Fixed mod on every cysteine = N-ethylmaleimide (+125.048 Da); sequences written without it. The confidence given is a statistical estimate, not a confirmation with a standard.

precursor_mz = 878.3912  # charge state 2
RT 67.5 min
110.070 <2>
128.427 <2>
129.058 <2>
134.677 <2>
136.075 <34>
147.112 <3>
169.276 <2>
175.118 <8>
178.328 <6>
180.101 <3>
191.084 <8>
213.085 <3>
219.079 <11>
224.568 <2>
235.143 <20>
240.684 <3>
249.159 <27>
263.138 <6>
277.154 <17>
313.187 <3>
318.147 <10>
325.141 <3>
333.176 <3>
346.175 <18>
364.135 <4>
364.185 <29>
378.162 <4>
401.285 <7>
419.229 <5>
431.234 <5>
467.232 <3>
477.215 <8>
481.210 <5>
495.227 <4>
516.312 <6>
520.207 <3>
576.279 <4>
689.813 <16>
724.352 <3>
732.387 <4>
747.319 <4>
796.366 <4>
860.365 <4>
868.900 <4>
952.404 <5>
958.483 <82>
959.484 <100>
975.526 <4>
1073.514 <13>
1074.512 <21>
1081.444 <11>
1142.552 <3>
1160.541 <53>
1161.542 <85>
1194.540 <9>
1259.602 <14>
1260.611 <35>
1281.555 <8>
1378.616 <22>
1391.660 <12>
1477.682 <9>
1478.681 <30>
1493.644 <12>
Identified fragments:
- 136.075: immonium Y
- 147.112: y1+
- 235.143: a2+
- 263.138: b2+
- 333.176: y3+
- 378.162: b3+
- 689.813: y11++
- 724.352: y6+
- 747.319: y12++
- 952.404: y7+
- 1081.444: y8+
- 1194.540: y9+
- 1281.555: y10+
- 1378.616: y11+
- 1493.644: y12+
Suggested sequence: YVDPSLECDLYADK (confidence 99%)
Precursor error: -1.7 ppm
Intensity explained: 19%
Cleavages seen: 9 of 13
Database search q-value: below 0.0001
Residues whose order the peaks leave open: Y1-V2, D9-Y11, A12-D13

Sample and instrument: The study covers Yarrowia lipolytica and Rhodotorula toruloides. The protease here was trypsin. The fragments were produced by HCD.